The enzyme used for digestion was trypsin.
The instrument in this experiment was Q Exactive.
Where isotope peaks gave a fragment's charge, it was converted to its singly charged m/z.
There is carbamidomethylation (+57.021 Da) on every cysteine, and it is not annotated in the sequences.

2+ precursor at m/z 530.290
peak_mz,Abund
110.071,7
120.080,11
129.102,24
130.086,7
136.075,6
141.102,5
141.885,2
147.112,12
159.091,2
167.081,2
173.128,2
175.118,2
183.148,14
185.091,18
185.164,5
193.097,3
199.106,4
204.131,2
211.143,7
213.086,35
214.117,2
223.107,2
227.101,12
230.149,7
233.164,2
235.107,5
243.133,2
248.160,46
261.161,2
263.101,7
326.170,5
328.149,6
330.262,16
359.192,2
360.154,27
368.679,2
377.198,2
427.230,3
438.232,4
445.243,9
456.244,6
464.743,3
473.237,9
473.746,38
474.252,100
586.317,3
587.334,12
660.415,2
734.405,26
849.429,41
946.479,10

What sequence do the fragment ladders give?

The precursor's neutral mass is 1058.565 Da, given m/z 530.290 and charge 2+.

From the C-terminus, the y series, with water plus one proton (19.018) as its origin:
y1 147.112: +128.094 = K
y2 248.160: +101.048 = T
y3 377.198: +129.038 = E
y4 474.252: +97.054 = P
y5 587.334: +113.082 = L/I
y6 734.405: +147.071 = F
y7 849.429: +115.024 = D
y8 946.479: +97.050 = P
Spacing between the final y ion and MH+: 113.09 = L/I

From a start of one proton (1.007), the b ions read from the N-terminal end:
b2 211.143: +210.136 = a mass that would fit L/I + P
b3 326.170: +115.027 = D
b4 473.237: +147.067 = F
b5 586.317: +113.080 = L/I

Match: LPDFLPETK, calculated mass 1058.565 Da. Note that the steps do not separate L from I.

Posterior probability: 0.99
Annotation: 120.080 is imm. F, 129.102 is y1-H2O, 130.086 is y1-NH3, 147.112 is y1, 183.148 is a2, 185.091 is int(PD-CO), 199.106 is int(PE-CO), 211.143 is b2, 213.086 is int(PD), 227.101 is int(PE), 230.149 is y2-H2O, 233.164 is int(FL-CO), 235.107 is int(DF-CO), 248.160 is y2, 261.161 is int(FL), 263.101 is int(DF), 326.170 is b3, 328.149 is int(PET), 359.192 is y3-H2O, 360.154 is int(PDF), 377.198 is y3, 445.243 is a4, 456.244 is y4-H2O, 464.743 is y8-H2O++, 473.237 is b4, 473.746 is y8++, 474.252 is y4, 586.317 is b5, 587.334 is y5, 734.405 is y6, 849.429 is y7, 946.479 is y8